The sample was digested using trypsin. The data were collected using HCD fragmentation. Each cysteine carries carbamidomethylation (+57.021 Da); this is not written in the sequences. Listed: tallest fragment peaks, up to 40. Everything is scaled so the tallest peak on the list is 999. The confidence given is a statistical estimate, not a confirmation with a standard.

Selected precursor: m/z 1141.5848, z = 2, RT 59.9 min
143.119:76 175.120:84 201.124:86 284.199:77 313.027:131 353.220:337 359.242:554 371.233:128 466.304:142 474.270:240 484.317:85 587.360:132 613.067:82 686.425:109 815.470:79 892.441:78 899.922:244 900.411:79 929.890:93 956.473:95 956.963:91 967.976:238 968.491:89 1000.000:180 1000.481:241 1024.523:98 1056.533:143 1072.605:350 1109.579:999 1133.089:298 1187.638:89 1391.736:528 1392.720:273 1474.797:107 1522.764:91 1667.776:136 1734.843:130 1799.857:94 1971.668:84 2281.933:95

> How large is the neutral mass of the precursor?
Taking the proton mass 1.00728 off the m/z and then multiplying by 2 gives 2281.155 Da.

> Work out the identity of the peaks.
175.12: y1+
359.24: y3+
474.27: y4+
587.36: y5+
686.43: y6+
815.47: y7+
1072.61: y9+
1187.64: y10+
1391.74: y12+
1522.76: y13+
899.92: y15++
956.47: y16++
1000.00: y17++
1056.53: y18++
284.20: b3+
371.23: b4+
484.32: b5+
1734.84: y15-CH4SO+
1024.52: y18-CH4SO++
353.22: b4-H2O+
466.30: b5-H2O+
143.12: a2+
1109.58: precursor-CH4SO++
201.12: internal-IS

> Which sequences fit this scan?
AVISLM[+15.9949]EMGFDEKEVIDALR - strong, 90%; or AVISLMEM[+15.9949]GFDEKEVIDALR - very weak, 10%

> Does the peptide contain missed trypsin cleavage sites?
Missed cleavage count: 1; located after K13.